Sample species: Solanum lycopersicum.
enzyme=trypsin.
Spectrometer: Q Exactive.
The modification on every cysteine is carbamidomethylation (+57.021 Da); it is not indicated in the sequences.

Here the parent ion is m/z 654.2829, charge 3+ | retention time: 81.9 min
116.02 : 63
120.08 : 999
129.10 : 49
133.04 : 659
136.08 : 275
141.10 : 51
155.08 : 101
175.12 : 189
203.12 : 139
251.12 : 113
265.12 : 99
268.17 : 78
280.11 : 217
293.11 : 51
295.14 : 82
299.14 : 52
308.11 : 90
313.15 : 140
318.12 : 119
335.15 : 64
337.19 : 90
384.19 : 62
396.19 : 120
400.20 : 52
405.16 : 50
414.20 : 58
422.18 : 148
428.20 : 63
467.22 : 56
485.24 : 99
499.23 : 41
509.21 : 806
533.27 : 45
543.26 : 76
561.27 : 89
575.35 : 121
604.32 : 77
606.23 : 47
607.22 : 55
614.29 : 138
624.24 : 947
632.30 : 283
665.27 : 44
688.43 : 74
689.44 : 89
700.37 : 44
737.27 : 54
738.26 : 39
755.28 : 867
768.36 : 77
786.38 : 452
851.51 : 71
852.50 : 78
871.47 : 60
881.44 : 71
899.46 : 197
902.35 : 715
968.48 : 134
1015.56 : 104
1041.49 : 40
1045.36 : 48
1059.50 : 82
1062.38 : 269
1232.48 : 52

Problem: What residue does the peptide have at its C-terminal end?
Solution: R, arginine.

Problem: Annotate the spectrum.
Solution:
y(1)+	175.12
y(2)+	335.15
y(3)+	422.18
y(4)+	509.21
y(5)+	624.24
y(6)+	755.28
y(7)+	902.35
y(8)+	1062.38
y(10)+	1232.48
y(11)++	665.27
b(4)+	384.19
b(5)+	485.24
b(6)+	632.30
b(8)+	786.38
b(9)+	899.46
b(10)+	1059.50
y(2)-NH3+	318.12
y(3)-NH3+	405.16
y(5)-H2O+	606.23
y(6)-H2O+	737.27
y(6)-NH3+	738.26
y(8)-NH3+	1045.36
b(5)-H2O+	467.22
b(6)-H2O+	614.29
b(8)-H2O+	768.36
b(9)-H2O+	881.44
b(10)-H2O+	1041.49
a(2)+	141.10
a(9)+	871.47
PG internal	155.08
PGL internal	268.17
CF-CO internal	280.11
PSQ-H2O internal	295.14
CF internal	308.11
PSQ internal	313.15
PSQT internal	414.20
PGLC internal	428.20
PSQTF internal	561.27
immonium F	120.08
immonium C(cam)	133.04

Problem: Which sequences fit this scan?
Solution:
#1 APSQTFPGLCFMDSSCR (confident, 99%)

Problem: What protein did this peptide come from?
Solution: Flower-specific gamma-thionin-like protein/acidic protein (TPP3, Q40128), residues 31 to 47.

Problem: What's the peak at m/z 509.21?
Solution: That's y(4)+ at m/z 509.21, in other words the last 4 residues (SSCR), charge 1+.

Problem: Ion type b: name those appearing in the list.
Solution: b4, b5, b6, b8, b9 and b10.

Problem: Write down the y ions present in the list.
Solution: y1, y2, y3, y4, y5, y6, y7, y8, y10 and y11.